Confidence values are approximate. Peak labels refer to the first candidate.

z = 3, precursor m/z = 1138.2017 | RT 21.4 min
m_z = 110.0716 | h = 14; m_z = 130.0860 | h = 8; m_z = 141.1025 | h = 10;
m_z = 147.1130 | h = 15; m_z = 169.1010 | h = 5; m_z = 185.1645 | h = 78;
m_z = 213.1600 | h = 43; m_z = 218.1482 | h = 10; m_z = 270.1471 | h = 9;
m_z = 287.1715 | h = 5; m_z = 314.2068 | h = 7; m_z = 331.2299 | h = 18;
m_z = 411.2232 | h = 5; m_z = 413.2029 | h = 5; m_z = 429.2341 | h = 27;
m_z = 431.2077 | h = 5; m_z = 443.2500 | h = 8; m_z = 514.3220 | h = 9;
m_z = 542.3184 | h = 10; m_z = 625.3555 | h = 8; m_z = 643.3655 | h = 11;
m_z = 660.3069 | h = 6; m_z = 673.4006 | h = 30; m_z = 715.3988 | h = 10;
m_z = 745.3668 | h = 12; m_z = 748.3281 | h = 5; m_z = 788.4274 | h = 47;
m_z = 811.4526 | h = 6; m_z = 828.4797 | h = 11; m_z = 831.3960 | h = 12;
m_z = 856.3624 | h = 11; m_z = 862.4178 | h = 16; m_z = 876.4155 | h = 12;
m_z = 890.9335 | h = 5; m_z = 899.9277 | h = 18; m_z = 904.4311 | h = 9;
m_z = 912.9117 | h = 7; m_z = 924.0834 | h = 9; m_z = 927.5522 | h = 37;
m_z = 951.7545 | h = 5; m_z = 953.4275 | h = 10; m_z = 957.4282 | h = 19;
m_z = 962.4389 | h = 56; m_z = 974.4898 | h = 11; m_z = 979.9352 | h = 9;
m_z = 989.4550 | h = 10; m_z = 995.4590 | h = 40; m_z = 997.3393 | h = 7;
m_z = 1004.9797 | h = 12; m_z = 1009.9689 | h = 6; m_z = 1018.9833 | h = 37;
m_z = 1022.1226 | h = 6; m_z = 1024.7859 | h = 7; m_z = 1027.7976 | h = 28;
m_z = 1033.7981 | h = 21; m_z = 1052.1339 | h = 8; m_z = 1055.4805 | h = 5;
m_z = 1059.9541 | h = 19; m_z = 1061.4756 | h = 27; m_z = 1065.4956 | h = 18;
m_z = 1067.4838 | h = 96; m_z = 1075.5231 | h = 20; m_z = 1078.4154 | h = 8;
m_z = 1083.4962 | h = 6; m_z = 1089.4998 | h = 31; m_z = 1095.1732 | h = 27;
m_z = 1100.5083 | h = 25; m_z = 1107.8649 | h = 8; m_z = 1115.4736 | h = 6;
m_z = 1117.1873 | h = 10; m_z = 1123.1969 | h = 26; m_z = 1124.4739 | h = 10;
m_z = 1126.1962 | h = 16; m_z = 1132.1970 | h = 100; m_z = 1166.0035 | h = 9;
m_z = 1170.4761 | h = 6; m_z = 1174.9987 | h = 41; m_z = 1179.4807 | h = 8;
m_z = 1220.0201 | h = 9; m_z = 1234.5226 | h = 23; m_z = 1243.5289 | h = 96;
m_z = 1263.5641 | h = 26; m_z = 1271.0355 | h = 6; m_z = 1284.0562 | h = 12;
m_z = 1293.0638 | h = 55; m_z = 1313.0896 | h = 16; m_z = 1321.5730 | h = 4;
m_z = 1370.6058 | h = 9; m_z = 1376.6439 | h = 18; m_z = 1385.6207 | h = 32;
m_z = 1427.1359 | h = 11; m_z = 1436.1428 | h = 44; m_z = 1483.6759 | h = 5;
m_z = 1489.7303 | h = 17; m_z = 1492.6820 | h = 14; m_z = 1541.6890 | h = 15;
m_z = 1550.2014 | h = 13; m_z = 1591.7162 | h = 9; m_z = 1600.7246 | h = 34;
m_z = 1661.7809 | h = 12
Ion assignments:
147.1130	y1
218.1482	y2
673.4006	y6
788.4274	y7
974.4898	y9
1263.5641	y11
1376.6439	y12
1489.7303	y13
745.3668	y13++
1661.7809	y15
831.3960	y15++
899.9277	y16++
979.9352	y17++
1059.9541	y18++
1124.4739	y19++
1174.9987	y20++
1243.5289	y21++
1293.0638	y22++
1385.6207	y23++
1436.1428	y24++
1492.6820	y25++
1550.2014	y26++
1033.7981	y26+++
1600.7246	y27++
1067.4838	y27+++
1100.5083	y28+++
213.1600	b2
314.2068	b3
429.2341	b4
542.3184	b5
643.3655	b6
828.4797	b7
927.5522	b8
876.4155	b14++
962.4389	b16++
1018.9833	b17++
1075.5231	b18++
1313.0896	b22++
1370.6058	b23++
1541.6890	b26++
130.0860	y1-NH3
1115.4736	y19-H2O++
1166.0035	y20-H2O++
1234.5226	y21-H2O++
1284.0562	y22-H2O++
1427.1359	y24-H2O++
1483.6759	y25-H2O++
1591.7162	y27-H2O++
411.2232	b4-H2O
625.3555	b6-H2O
811.4526	b7-NH3
953.4275	b16-H2O++
1009.9689	b17-H2O++
185.1645	a2
514.3220	a5
1132.1970	p-H2O+++
287.1715	internal TK(+57.02)
110.0716	imm H
Leading candidate: LVTDLTK(+57.02)VHTEC(+57.02)C(+57.02)HGDLLEC(+57.02)ADDRADLAK, 90%
PTMs: carbamidomethylation on K7, carbamidomethylation on C12, carbamidomethylation on C13 and carbamidomethylation on C20
Elemental formula: C140H230N42O51S3
Backbone bonds with an ion: 23 of 28
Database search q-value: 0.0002
From protein: Albumin (ALB, P02768)
Precursor neutral mass: 3411.583 Da

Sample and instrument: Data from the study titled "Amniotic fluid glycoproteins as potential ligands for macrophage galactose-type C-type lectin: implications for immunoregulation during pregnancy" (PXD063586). This one is from Homo sapiens. Recorded for this sample: material: amniotic fluid. Cleavage enzyme: trypsin. Instrument used: Orbitrap Exploris 480.